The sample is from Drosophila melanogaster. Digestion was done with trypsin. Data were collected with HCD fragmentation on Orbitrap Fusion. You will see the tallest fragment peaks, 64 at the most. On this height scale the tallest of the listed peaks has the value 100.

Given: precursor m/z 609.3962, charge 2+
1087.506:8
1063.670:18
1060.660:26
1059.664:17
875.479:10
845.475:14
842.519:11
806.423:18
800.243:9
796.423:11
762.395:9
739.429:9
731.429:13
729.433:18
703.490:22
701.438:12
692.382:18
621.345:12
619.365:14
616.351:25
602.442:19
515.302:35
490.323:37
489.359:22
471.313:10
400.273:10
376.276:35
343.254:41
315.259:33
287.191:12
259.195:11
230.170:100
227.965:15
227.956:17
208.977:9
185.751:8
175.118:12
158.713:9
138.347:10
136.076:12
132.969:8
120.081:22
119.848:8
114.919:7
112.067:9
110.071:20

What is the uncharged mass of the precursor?
(m/z − 1.00728) × 2 = 1216.778 Da.

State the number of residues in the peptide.
7 residues in total.

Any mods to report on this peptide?
Yes. Modification list: a TMT 6/10/11-plex tag on the N-terminus and a TMT 6/10/11-plex tag on K7.

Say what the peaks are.
whole tag	230.170
a1	259.195
b1	287.191
y1	376.276
b2	400.273
y2	489.359
b3	515.302
y3	602.442
b4	616.351
a5	701.438
y4	703.490
b5	729.433
b6	842.519

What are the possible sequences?
(tmt)-GLDTLIK(tmt) (confidence 0.99)

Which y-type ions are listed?
y1, y2, y3 and y4.

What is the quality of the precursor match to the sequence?
The theoretical m/z is 609.3971, which gives an error of -1.5 ppm.

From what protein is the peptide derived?
RE62284p (Ced-12, Q8MS15), residues 132 to 138.